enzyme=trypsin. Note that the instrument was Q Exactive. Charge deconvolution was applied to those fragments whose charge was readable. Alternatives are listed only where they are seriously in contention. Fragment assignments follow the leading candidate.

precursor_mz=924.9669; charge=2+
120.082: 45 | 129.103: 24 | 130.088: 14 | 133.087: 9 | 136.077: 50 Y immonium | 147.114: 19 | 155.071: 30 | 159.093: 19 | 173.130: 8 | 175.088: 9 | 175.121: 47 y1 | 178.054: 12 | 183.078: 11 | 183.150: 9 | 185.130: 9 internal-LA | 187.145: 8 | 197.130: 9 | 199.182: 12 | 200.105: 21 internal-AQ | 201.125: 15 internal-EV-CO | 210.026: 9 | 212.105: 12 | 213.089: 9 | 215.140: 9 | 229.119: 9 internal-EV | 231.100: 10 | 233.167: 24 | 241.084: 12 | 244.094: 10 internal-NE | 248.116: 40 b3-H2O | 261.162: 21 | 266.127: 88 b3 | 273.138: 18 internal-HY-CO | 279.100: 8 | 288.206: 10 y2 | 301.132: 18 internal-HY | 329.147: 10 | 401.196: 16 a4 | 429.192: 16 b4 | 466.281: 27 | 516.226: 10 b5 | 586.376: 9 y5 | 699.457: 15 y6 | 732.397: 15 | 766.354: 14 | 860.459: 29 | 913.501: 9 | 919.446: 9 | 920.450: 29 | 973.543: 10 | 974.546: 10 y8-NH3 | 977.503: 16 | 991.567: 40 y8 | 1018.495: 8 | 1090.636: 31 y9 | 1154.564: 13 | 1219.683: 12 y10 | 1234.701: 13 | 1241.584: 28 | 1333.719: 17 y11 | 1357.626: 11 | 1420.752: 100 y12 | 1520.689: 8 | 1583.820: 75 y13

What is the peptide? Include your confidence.
* GAHYSNEVYELAQVLR (0.99)

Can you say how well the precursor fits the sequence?
Taking 924.9656 as the calculated m/z, the error equals +1.4 ppm.

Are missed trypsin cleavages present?
None present.

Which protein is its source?
GTPase IMAP family member 1 (GIMAP1, Q8WWP7), residues 217 to 232.